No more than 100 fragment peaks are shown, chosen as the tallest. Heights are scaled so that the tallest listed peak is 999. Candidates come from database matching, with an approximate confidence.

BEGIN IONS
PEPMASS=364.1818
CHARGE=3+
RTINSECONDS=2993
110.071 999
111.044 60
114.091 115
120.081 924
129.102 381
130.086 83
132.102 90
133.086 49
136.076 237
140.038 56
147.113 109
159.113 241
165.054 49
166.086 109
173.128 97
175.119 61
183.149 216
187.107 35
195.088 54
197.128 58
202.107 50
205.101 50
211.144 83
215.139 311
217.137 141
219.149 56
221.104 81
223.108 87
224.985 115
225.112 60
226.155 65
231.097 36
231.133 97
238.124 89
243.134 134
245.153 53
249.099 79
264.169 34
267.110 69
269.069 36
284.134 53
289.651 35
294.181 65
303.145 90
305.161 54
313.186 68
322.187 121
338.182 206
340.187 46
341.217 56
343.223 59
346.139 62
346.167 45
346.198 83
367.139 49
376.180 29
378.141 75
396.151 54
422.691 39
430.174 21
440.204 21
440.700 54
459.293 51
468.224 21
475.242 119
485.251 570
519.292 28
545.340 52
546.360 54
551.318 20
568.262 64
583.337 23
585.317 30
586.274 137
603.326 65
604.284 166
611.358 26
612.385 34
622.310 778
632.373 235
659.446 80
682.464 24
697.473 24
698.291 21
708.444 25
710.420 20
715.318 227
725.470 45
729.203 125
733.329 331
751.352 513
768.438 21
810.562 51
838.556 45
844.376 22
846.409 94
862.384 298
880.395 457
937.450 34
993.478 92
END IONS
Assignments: [(166.086, "y1"), (322.187, "y2"), (485.251, "y3"), (622.310, "y4"), (751.352, "y5"), (376.180, "y5^2"), (880.395, "y6"), (440.700, "y6^2"), (993.478, "y7"), (211.144, "b2"), (340.187, "b3"), (305.161, "y2-NH3"), (468.224, "y3-NH3"), (303.145, "y4-NH3^2"), (862.384, "y6-H2O"), (183.149, "a2"), (215.139, "internal-LE-CO"), (243.134, "internal-LE"), (249.099, "internal-EH-H2O"), (267.110, "internal-EH"), (378.141, "internal-EEH-H2O"), (396.151, "internal-EEH"), (430.174, "internal-EHY"), (586.274, "internal-EHYR"), (110.071, "imm. H"), (120.081, "imm. F"), (136.076, "imm. Y")]
ID: PLEEHYRF
P(correct): 99%
Modified residues: none; Chemical formula: C51H71N13O14; Error: -0.7 ppm; Neutral mass: 1089.524 Da; Residues whose order the peaks leave open: none

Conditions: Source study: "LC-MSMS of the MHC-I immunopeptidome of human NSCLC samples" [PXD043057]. Material from Homo sapiens was analysed. No enzymatic digestion preceded the measurement of these peptides. The instrument used was orbitrap.